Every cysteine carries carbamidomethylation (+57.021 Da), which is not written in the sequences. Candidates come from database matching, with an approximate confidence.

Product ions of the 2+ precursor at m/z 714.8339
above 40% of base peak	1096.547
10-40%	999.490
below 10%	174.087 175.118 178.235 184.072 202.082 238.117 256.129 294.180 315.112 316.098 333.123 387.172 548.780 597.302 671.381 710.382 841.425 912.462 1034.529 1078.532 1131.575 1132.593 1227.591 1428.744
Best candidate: NSMPSAMLSTYAR (prob. 99%)
Modifications: none; Calculated mass: 1427.6537 Da; Precursor error: -0.3 ppm; Matched intensity: 90%; Bond coverage: 8 of 12; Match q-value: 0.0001; Neutral mass: 1427.653 Da; Stretches of unproven order: N1-S2, S9-A12
Annotation:
175.118,y(1)
597.302,y(5)
710.382,y(6)
841.425,y(7)
912.462,y(8)
999.490,y(9)
1096.547,y(10)
548.780,y(10)(2+)
1227.591,y(11)
202.082,b(2)
333.123,b(3)
1078.532,y(10)-H2O
184.072,b(2)-H2O
315.112,b(3)-H2O
316.098,b(3)-NH3
174.087,a(2)
238.117,PSA-H2O internal
256.129,PSA internal
387.172,MPSA internal

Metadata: Organisms in this study: Spodoptera frugiperda and Trichoplusia ni. Sample conditions: strain: High Five; material: cells; extract: tryptic peptides, high pH reversed-phase prefractionated; method: MaxQuant Andromeda peak list, HCD FTMS. Digest: trypsin. Multiply charged fragments may be listed at their singly charged m/z, since the data were charge-deconvoluted.